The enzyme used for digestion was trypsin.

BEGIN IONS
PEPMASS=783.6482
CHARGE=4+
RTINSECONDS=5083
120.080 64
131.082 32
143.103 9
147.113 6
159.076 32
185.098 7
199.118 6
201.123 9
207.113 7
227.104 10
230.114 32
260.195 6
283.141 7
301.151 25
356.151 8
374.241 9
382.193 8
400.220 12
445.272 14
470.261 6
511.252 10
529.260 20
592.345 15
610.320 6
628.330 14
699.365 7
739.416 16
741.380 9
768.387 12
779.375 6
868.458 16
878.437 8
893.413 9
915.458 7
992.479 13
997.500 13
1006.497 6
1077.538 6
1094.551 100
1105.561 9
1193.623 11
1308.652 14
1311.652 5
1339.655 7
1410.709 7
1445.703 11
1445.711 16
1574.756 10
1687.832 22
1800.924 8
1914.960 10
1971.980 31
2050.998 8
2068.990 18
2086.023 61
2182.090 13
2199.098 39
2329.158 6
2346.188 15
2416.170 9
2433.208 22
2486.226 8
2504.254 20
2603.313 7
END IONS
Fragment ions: y9 (1094.55); immonium F (120.08); y18 (2086.02); y19 (2199.10); b2 (159.08); a2 (131.08); b3 (230.11); y17 (1971.98); b4 (301.15); y21 (2433.21); y14 (1687.83); b6 (529.26); y22 (2504.25); y18-NH3 (2068.99); y7 (868.46); y6 (739.42); y5 (592.35); y20 (2346.19); y11 (1308.65); y4 (445.27); b7 (628.33); y19-NH3 (2182.09); y8 (997.50); b9-H2O (768.39); b5 (400.22); y10 (1193.62); y12 (1445.70); int. PE (227.10); b6-H2O (511.25); y16 (1914.96); y13 (1574.76); y21-NH3 (2416.17); y3 (374.24); y22-H2O (2486.23); y15 (1800.92); b8 (699.37); b10-H2O (915.46); y23 (2603.31); b4-H2O (283.14); y2 (260.20); b7-H2O (610.32); y1 (147.11); y9-NH3 (1077.54); int. NIIE (470.26); y20-NH3 (2329.16)
Best match: SAAAVEVASFLNGNIIEHDVPEEFFANLK [very high]
Modified residues: none
Elemental formula: C142H215N35O45
Monoisotopic mass: 3130.5611 Da
Error: +0.8 ppm
Matched intensity: 84%
Backbone bonds with an ion: 27 of 28
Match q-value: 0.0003
Precursor neutral mass: 3130.564 Da